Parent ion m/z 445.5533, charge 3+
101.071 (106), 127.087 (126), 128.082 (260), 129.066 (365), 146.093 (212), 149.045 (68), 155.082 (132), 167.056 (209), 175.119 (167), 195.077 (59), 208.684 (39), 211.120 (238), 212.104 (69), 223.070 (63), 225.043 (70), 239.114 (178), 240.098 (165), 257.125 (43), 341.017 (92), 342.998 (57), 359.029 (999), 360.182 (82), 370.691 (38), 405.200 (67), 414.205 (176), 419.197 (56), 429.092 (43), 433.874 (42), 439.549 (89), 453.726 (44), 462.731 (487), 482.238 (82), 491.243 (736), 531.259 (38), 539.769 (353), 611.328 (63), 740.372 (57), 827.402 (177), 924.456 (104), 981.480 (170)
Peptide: QQPGPSEH(+57.02)IER
Est. probability: 45%
Close rivals: QQPGPSEHIE(+57.02)R [30%]
The site of the modification is ambiguous.
Precursor neutral mass: 1333.638 Da
Fragment assignments (best match):
a1	101.071
int PG-CO	127.087
int PG	155.082
y1	175.119
b2-H2O	239.114
b2-NH3	240.098
b2	257.125
y9^3+	360.182
y5^2+	370.691
y6-H2O^2+	405.200
y6^2+	414.205
parent-H2O^3+	439.549
y7-H2O^2+	453.726
y7^2+	462.731
y8-H2O^2+	482.238
y8^2+	491.243
y9-NH3^2+	531.259
y9^2+	539.769
y4	611.328
y5	740.372
y6	827.402
y7	924.456
y8	981.480

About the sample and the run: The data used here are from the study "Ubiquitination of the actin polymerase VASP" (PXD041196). The sample material stems from Homo sapiens. Experimental condition: strain: HEK293; material: immunoprecipitated Myc-VASP gel band; genotype: overexpression of Myc-tagged human VASP; treatment: MG-132; dose: 10 µM; time: 1 h; extract: Myc immunoprecipitation. Proteolysis was carried out with trypsin. How were the spectra acquired? On Q Exactive HF, using HCD.